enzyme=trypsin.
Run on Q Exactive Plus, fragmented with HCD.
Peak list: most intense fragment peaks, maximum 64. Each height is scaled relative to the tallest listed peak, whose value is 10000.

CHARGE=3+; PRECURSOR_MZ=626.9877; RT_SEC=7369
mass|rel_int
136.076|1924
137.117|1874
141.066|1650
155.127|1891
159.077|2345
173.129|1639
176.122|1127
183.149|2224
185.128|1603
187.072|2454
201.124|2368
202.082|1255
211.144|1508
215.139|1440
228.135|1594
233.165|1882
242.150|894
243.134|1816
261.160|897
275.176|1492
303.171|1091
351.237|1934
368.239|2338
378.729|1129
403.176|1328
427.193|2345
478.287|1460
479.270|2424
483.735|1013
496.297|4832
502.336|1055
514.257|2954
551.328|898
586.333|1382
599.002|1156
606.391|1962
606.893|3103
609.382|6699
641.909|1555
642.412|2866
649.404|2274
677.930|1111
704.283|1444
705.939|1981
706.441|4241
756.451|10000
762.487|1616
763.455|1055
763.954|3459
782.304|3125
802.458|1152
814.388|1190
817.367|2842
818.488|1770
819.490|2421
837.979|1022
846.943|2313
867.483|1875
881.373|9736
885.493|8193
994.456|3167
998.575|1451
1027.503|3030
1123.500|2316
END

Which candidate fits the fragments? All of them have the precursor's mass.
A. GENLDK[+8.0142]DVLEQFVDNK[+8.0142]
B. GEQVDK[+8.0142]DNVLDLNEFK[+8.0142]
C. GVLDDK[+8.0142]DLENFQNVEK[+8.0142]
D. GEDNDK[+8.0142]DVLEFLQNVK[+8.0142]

Candidate D: GEDNDK[+8.0142]DVLEFLQNVK[+8.0142]. b and y ions with a match: 3 for A, 3 for B, 1 for C and 14 for D.

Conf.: confident, 99%
Peak identities:
m/z 155.127: y1
m/z 368.239: y3
m/z 496.297: y4
m/z 609.382: y5
m/z 756.451: y6
m/z 378.729: y6^2
m/z 885.493: y7
m/z 998.575: y8
m/z 846.943: y14^2
m/z 187.072: b2
m/z 782.304: b7
m/z 881.373: b8
m/z 994.456: b9
m/z 1123.500: b10
m/z 137.117: y1-H2O
m/z 478.287: y4-H2O
m/z 479.270: y4-NH3
m/z 867.483: y7-H2O
m/z 159.077: a2
m/z 215.139: internal LE-CO
m/z 233.165: internal FL-CO
m/z 242.150: internal LQ
m/z 243.134: internal LE
m/z 261.160: internal FL